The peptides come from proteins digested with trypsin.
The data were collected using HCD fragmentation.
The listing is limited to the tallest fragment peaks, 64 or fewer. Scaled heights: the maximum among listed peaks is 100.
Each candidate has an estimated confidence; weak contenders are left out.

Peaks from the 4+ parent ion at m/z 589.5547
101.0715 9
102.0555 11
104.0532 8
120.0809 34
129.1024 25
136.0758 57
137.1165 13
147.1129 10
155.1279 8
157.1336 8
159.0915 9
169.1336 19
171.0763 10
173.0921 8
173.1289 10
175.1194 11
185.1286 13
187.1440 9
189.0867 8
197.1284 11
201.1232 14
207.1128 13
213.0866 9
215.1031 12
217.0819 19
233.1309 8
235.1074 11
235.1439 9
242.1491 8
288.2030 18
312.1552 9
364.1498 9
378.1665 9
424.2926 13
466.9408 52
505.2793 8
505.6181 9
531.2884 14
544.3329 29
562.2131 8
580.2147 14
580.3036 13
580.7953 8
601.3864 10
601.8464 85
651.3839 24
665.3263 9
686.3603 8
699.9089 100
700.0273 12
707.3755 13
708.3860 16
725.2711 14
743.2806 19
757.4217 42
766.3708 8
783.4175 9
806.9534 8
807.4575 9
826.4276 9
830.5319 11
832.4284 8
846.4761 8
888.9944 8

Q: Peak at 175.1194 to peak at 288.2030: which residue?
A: Taking the difference yields 113.0836, in agreement with leucine or isoleucine (L/I), residue mass 113.0841.

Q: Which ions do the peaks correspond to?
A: 175.1194 [y1]; 288.2030 [y2]; 601.3864 [y5]; 830.5319 [y7]; 544.3329 [y10^2]; 601.8464 [y11^2]; 651.3839 [y12^2]; 699.9089 [y13^2]; 466.9408 [y13^3]; 757.4217 [y14^2]; 505.2793 [y14^3]; 806.9534 [y15^2]; 217.0819 [b2]; 743.2806 [b6]; 562.2131 [b5-H2O]; 725.2711 [b6-H2O]; 189.0867 [a2]; 169.1336 [int PV-CO]; 173.1289 [int TV-CO]; 197.1284 [int PV]; 201.1232 [int TV]; 207.1128 [int SF-CO]; 213.0866 [int DP]; 215.1031 [int VD]; 235.1074 [int SF]; 312.1552 [int VDP]; 364.1498 [int SFE]; 378.1665 [int YVD]; 101.0715 [imm(Q)]; 102.0555 [imm(E)]; 120.0809 [imm(F)]; 136.0758 [imm(Y)]; 505.6181 [y14^3 13C]; 807.4575 [y15^2 13C]

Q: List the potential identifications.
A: TDSFEYVDPVDGTVTKKQGLR (confident)

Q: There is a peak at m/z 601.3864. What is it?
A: m/z 601.3864: y5, the last 5 residues (KQGLR), charge 1+.

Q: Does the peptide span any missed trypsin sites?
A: The count is 2, after K16 and K17.

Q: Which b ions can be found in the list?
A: b2 and b6.